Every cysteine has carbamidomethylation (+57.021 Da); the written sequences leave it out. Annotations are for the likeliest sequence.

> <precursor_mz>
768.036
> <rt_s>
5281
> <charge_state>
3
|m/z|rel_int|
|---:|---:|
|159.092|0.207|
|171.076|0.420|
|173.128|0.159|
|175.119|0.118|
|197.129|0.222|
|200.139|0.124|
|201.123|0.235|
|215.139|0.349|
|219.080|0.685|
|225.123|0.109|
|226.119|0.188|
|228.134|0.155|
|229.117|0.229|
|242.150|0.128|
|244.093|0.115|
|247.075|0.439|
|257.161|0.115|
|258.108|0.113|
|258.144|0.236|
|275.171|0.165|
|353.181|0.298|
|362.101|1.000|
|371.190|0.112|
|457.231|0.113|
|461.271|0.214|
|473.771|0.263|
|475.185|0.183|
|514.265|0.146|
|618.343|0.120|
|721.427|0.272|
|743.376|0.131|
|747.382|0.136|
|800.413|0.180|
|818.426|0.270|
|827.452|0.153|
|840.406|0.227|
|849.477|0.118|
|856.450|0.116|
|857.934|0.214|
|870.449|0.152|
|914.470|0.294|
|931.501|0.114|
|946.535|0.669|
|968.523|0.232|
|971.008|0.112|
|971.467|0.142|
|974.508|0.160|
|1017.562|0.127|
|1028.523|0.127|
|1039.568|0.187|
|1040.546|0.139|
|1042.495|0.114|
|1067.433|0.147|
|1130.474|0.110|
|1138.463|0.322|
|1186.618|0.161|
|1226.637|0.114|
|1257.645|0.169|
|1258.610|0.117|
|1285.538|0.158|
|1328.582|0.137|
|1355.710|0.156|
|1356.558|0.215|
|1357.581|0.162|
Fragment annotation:
362.10: b3
219.08: a2
946.54: y8
247.08: b2
1138.46: b10
914.47: y16(2+)
721.43: y6
473.77: y8(2+)
258.14: y2-17
201.12: LS internal
229.12: DL internal
461.27: y4
226.12: PQ internal
475.19: b4
800.41: y14(2+)
275.17: y2
173.13: LS-28 internal
1285.54: b11
228.13: VQ internal
1067.43: b9
1028.52: y18(2+)
200.14: VQ-28 internal
618.34: y11(2+)
849.48: y7
257.16: y2-18
457.23: DLID internal
971.01: y17(2+)
Assignment: DMDLIDVNEAFAPQFLSVQK, carrying a sodium ion in place of a proton (+21.982 Da) at an undetermined site - 90%
Source protein: 3-ketoacyl-CoA thiolase, mitochondrial (Acaa2, Q8BWT1)
Position in protein: 313-332

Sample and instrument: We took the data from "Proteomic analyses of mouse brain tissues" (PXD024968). The sample is from Mus musculus. The study examines brain proteome changes in a creatine transporter (Slc6a8) knockout mouse model of creatine transporter deficiency and the effect of intranasal dodecyl creatine ester treatment. Label-free proteomics was done on cortex, hippocampus, cerebellum, brain stem and muscle from wild-type, vehicle-treated knockout and treated knockout mice (8 per group). This run set holds vehicle-treated knockout and wild-type mice. The digestion used trypsin. For these measurements the instrument was Q Exactive HF and fragmentation was done by HCD.